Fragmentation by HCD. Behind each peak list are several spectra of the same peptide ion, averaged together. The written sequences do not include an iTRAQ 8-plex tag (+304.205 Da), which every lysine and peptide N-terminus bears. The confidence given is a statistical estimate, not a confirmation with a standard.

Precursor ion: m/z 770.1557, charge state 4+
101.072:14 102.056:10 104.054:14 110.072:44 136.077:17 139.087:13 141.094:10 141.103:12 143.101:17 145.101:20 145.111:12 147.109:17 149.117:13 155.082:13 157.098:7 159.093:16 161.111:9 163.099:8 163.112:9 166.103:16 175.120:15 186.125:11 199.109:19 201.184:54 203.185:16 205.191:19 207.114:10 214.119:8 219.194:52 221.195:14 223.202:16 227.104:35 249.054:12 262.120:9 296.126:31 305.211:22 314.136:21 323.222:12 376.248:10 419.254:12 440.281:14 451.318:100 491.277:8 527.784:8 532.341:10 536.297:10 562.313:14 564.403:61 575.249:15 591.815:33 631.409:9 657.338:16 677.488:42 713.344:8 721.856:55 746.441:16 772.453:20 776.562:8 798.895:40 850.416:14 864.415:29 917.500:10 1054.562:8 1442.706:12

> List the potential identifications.
NIVDGNHQMEPGMPESFNVLLK
Confidence: 0.99

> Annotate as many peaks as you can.
451.318  y1+
564.403  y2+
721.856  b10++
110.072  imm H
677.488  y3+
798.895  b12++
227.104  internal EP
591.815  b8++
296.126  internal PES-H2O
864.415  b13++
305.211  whole tag
314.136  internal PES
199.109  internal EP-CO
657.338  b9++
746.441  b4+
575.249  internal PESFN
101.072  imm Q
440.281  internal NVLL
104.054  imm M
155.082  internal PG
419.254  b1+
1442.706  b10+
186.125  internal NV-CO
532.341  b2+
917.500  b6+
102.056  imm E
631.409  b3+
262.120  internal FN
527.784  b7++
1054.562  b7+
776.562  y4+
214.119  internal NV
713.344  b10-NH3++

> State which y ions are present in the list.
y1, y2, y3 and y4.

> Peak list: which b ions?
b1, b2, b3, b4, b6, b7, b8, b9, b10, b12 and b13.

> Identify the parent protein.
DNA-directed RNA polymerase subunit beta (rpoB, P0A8V2), residues 1307 to 1328.